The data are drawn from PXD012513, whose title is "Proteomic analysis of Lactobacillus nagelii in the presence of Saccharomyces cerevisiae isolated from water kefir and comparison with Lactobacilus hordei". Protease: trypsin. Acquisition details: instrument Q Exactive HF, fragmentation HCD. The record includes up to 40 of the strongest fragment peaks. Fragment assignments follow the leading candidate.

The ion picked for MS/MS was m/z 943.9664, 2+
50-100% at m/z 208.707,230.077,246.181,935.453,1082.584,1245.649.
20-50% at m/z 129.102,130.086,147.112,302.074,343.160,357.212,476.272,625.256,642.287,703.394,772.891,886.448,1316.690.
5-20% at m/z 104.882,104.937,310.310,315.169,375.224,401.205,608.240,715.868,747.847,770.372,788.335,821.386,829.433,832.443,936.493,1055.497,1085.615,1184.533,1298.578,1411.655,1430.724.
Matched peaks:
147.112: y1
246.181: y2
375.224: y3
476.272: y4
703.394: y6
832.443: y7
1082.584: y9
1245.649: y10
1316.690: y11
1430.724: y12
715.868: y12^2+
772.891: y13^2+
829.433: y14^2+
886.448: y15^2+
230.077: b2
343.160: b3
642.287: b6
1055.497: b9
1184.533: b10
1298.578: b11
1411.655: b12
821.386: b14^2+
129.102: y1-H2O
130.086: y1-NH3
357.212: y3-H2O
625.256: b6-NH3
747.847: b13-H2O^2+
315.169: a3
935.453: parent-NH3^2+
Plausible peptides:
1. DNLNNAYHLENLTEVK | 99%
Modifications: none | Monoisotopic mass: 1885.9170 Da | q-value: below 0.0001 | From protein: Transcriptional regulator (BSQ49_00880, A0A3Q8CWW5) | Organism: Liquorilactobacillus hordei